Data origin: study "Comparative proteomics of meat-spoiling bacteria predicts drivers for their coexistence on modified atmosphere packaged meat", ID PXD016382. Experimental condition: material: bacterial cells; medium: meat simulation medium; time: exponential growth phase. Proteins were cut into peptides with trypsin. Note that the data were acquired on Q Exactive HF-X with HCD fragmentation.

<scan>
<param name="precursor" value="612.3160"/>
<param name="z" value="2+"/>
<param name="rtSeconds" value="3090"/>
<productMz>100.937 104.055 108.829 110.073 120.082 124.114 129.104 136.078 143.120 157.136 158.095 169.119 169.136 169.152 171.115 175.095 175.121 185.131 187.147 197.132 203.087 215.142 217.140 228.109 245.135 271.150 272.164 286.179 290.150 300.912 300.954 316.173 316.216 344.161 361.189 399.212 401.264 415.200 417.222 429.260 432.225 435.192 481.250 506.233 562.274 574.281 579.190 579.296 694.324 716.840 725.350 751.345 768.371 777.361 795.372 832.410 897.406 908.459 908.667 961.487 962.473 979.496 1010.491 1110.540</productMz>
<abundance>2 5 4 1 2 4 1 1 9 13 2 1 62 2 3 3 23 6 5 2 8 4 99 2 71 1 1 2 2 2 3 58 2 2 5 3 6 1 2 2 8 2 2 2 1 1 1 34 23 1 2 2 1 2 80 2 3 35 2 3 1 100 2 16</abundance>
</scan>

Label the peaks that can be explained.
y(1)+ +R	175.121
y(2)+ +D	290.150
y(3)+ +A	361.189
y(4)+ +A	432.225
y(5)+ +F	579.296
y(6)+ +D	694.324
y(7)+ +T	795.372
y(8)+ +I	908.459
y(9)+ +A	979.496
y(10)+ +M	1110.540
b(2)+ +IM	245.135
b(3)+ +A	316.173
b(4)+ +I	429.260
y(1)-NH3+	158.095
y(3)-NH3+	344.161
y(4)-NH3+	415.200
y(5)-NH3+	562.274
y(7)-H2O+	777.361
y(9)-H2O+	961.487
y(9)-NH3+	962.473
y(9)-H2O++	481.250
a(2)+	217.140
a(4)+	401.264
int(AI-CO)	157.136
int(AI)	185.131
int(IT-CO)	187.147
int(IT-H2O)	197.132
int(MA)	203.087
int(IT)	215.142
int(AIT)	286.179
int(MAIT)	417.222
int(TDFA)	435.192
M immonium	104.055
F immonium	120.082

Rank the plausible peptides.
#1 IMAITDFAADR	99%